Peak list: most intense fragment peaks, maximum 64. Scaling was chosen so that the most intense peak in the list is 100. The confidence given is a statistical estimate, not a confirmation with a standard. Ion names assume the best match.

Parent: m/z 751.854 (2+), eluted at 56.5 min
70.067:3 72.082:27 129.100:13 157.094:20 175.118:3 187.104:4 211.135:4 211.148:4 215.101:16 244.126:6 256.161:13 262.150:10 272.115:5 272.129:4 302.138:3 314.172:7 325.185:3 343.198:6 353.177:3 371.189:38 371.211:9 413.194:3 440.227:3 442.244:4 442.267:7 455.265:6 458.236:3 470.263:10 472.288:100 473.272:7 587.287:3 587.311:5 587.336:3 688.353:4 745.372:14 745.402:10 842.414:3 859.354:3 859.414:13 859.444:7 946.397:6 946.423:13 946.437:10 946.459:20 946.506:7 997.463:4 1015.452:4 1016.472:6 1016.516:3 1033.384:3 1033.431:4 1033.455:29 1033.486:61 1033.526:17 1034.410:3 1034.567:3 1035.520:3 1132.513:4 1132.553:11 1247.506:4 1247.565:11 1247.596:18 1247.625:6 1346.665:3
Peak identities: y1 +R at 175.118 | y2 +S at 262.150 | y4 +PL at 472.288 | y5 +D at 587.311 | y6 +T at 688.353 | y7 +G at 745.372 | y8 +N at 859.414 | y9 +S at 946.459 | y10 +S at 1033.486 | y11 +V at 1132.553 | y12 +D at 1247.596 | y13 +V at 1346.665 | b2 +GV at 157.094 | b3 +V at 256.161 | b4 +D at 371.189 | b5 +V at 470.263 | y4-NH3 at 455.265 | y8-NH3 at 842.414 | y10-H2O at 1015.452 | y10-NH3 at 1016.472 | b4-H2O at 353.177 | a2 at 129.100 | a4 at 343.198 | a5 at 442.267 | internal VS at 187.104 | internal VD at 215.101 | internal DVS at 302.138 | internal VVD at 314.172 | internal DPLS at 413.194 | immonium P at 70.067 | immonium V at 72.082
Best hit: GVVDVSSNGTDPLSR, 99%
Calculated monoisotopic mass: 1501.7372 Da
Backbone bonds with an ion: 12 of 14
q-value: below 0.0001
Source protein: dextransucrase (Lreu_1346, A5VL73)
Protein positions: 989-1003
Organism: Limosilactobacillus reuteri
Order not fixed by the main ion series: G1-V2, P12-L13

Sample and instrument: Cells removed by repeated centrifugation and 0.45 µm filtration; vesicles pelleted by ultracentrifugation. Pellets lysed by pressure in n-propanol/ammonium bicarbonate; pressure-cycling trypsin digestion; C18 nano-LC 180 min gradient, TripleTOF 5600 data-dependent MS/MS. Sample conditions: organism: Lactobacillus reuteri; strain: ATCC 23272; material: cell pellet; time: 60 h growth; medium: MRS broth, anaerobic. Proteolytic enzyme: trypsin. The instrument was TripleTOF 5600.